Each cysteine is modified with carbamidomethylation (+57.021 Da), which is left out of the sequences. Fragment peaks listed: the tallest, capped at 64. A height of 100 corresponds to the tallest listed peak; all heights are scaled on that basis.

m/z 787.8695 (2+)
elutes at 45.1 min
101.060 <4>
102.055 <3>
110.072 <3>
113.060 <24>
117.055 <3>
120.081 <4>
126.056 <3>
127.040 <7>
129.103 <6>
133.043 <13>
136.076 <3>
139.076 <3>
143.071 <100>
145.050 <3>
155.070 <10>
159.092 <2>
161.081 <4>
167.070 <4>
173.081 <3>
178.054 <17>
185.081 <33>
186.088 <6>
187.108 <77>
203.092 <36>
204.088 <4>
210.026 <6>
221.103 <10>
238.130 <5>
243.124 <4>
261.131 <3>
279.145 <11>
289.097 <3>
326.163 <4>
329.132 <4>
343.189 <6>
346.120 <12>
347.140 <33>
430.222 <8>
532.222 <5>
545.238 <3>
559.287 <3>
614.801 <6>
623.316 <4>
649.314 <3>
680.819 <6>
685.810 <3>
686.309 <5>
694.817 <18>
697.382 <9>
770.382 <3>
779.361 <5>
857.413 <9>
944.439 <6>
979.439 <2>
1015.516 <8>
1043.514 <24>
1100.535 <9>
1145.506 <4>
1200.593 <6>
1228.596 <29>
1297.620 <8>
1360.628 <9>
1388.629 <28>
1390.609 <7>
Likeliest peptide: WRSPGLCSVGQCPA (medium); alternatively RWSPGLCSVGQCPA (very low)
These differ by one swap of neighbours.
Precursor neutral mass: 1573.724 Da
Peak assignments (top candidate): 133.043 = Imm-C(cam), 159.092 = Imm-W, 186.088 = internal GQ, 187.108 = y_2, 289.097 = internal QC, 326.163 = b_2-NH3, 343.189 = b_2, 346.120 = internal GQC, 347.140 = y_3, 430.222 = b_3, 532.222 = y_5, 614.801 = b_11 2+, 685.810 = b_12-H2O 2+, 686.309 = b_12-NH3 2+, 694.817 = b_12 2+, 697.382 = b_6, 779.361 = p-NH3 2+, 857.413 = b_7, 944.439 = b_8, 1015.516 = a_9, 1043.514 = b_9, 1100.535 = b_10, 1145.506 = y_11, 1200.593 = a_11, 1228.596 = b_11, 1360.628 = a_12, 1388.629 = b_12

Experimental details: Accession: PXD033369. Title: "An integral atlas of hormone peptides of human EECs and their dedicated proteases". Source species: Homo sapiens. Was there a digestion step? No, the peptides were measured without protease treatment. The instrument in this experiment was Orbitrap Exploris 480.